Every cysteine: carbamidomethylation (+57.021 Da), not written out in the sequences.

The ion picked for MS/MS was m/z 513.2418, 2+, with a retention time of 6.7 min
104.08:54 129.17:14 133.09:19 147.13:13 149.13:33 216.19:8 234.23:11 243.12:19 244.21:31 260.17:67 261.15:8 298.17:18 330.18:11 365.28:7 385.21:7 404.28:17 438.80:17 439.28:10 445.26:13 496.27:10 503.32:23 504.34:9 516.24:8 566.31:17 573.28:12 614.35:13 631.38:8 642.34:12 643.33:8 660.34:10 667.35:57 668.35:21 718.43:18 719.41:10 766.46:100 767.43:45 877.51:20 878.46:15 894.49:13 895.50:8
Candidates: {"MQVTSNMSK": "almost certain, 99%"}
Modified residues: none
Molecular formula: C40H72N12O15S2
Theoretical neutral mass: 1024.4682 Da
Precursor mass error: +0.9 ppm
Matched intensity: 55%
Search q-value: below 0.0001
Protein match: Uncharacterized protein (Nmar_1000, A9A3G4)
Protein positions: 366-374
Organism: Nitrosopumilus maritimus
Precursor neutral mass: 1024.469 Da
Order not shown by the fragments: S5-N6
Assignments: 129.17: y1-H2O | 147.13: y1 | 216.19: y2-H2O | 234.23: y2 | 243.12: b2-NH3 | 260.17: b2 | 365.28: y3 | 438.80: y8-H2O++ | 566.31: y5 | 667.35: y6 | 668.35: y6 isotope | 766.46: y7 | 767.43: y7 isotope | 877.51: y8-NH3 | 878.46: y8-NH3 isotope | 894.49: y8 | 895.50: y8 isotope

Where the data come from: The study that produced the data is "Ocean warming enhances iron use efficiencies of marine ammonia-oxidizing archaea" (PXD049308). The sample was taken from Nitrosopumilus maritimus SCM1. Recorded for this sample: strain: SCM1; material: whole cells; medium: trace metal clean medium with 1 mM ammonia. Enzyme used for proteolysis: trypsin. For these measurements the instrument was Orbitrap Fusion. Fragment tolerance: 0.5 m/z.